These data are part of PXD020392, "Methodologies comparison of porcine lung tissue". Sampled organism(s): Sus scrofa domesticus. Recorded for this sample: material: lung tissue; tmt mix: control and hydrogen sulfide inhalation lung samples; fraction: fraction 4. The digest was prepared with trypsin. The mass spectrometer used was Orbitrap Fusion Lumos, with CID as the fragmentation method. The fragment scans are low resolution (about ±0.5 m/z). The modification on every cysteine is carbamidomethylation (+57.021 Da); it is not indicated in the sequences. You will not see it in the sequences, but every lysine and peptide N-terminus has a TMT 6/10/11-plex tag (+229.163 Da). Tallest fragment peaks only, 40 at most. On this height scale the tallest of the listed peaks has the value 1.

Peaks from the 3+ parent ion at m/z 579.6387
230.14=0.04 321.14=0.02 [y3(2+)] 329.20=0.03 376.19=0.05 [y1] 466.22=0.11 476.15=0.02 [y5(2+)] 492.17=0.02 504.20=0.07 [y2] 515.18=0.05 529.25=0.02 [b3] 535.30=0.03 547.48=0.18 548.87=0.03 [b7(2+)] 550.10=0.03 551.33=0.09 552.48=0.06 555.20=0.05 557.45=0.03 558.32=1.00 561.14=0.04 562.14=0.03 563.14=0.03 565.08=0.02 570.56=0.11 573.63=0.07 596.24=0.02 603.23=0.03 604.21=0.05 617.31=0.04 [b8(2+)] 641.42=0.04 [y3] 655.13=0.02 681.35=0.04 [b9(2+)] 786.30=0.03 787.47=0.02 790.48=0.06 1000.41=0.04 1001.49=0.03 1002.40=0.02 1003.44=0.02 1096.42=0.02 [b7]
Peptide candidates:
  DALQEM[Oxidation]YHQK (90%)
Modified residues: oxidation on M6
Chemical formula: C70[13C]8H123N17[15N]2O23S
Precursor error: -1.5 ppm
Cleavages seen: 5 of 9
Taxon: Sus scrofa
Residues the ladder does not order: D1-L3, Q4-E5, M6-Y7